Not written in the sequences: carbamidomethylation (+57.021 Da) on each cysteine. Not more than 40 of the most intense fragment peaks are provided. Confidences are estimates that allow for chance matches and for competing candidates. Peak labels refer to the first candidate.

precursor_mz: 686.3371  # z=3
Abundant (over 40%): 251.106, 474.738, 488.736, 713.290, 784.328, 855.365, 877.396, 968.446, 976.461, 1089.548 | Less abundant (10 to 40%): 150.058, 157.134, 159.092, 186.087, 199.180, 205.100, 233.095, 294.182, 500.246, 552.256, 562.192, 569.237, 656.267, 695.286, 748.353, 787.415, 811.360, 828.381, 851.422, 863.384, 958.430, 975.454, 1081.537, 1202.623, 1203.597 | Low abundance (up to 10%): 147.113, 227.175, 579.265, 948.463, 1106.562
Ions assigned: 147.113 [y1+], 294.182 [y2+], 569.237 [y4+], 656.267 [y5+], 713.290 [y6+], 784.328 [y7+], 855.365 [y8+], 968.446 [y9+], 1081.537 [y10+], 552.256 [b4+], 877.396 [b7+], 976.461 [b8+], 488.736 [b8++], 1089.548 [b9+], 1202.623 [b10+], 695.286 [y6-H2O+], 948.463 [a8+], 199.180 [int LL-CO], 227.175 [int LL], 159.092 [Imm-W]
Top candidate: LDWHPNNVLLAAGSCDFK
ID confidence: firm, 99%
Modifications: only the fixed ones
Molecular formula: C92H137N25O27S
Cleavages seen: 11 of 17
Precursor neutral mass: 2055.989 Da

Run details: Organism: Homo sapiens. The sample: material: peripheral blood mononuclear cell nuclear extract; treatment: none (nuclear proteome); extract: nuclear extract, FASP digest; method: label-free, SAX fractionation; fraction: SAX pH 5. Fragmentation mode: HCD.